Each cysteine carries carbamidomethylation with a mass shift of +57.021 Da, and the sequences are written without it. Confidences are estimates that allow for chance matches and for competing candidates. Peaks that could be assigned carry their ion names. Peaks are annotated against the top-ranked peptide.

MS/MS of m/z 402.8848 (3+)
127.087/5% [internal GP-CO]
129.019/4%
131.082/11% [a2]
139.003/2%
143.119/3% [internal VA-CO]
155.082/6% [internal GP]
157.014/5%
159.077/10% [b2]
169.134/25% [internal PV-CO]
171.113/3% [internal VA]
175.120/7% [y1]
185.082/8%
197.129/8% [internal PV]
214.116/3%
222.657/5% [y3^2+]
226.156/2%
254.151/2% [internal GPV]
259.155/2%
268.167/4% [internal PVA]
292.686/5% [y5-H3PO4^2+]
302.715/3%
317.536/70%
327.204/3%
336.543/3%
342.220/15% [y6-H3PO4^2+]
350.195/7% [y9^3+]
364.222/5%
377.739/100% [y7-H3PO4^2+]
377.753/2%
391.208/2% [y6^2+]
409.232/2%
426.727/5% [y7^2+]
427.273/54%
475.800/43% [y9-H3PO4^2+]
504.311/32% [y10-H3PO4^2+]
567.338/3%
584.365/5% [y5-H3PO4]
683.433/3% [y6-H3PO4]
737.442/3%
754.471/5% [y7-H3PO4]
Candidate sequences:
#1 TGPVAVAS[Phospho]LRR - very high, 99%
Elemental formula: C48H88N17O17P
Calculated monoisotopic mass: 1205.6282 Da
Precursor error: +3.6 ppm
Cleavages seen: 5 of 10
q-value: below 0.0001
Source protein: UPF0606 protein KIAA1549L (KIAA1549L, Q6ZVL6)
Taxon: Homo sapiens

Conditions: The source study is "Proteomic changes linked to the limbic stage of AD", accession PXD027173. organism=Homo sapiens. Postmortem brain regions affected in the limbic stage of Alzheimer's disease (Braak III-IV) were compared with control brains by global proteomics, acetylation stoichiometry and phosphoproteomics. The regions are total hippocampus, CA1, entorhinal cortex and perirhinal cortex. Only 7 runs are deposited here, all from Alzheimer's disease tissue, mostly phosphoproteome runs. Sample conditions: material: brain tissue, perirhinal cortex; clinical group: Alzheimer's disease (Braak stage III-IV); extract: Fe(III)-IMAC phosphopeptide enrichment. The protease used was trypsin. Recorded with HCD fragmentation (instrument: Q Exactive HF).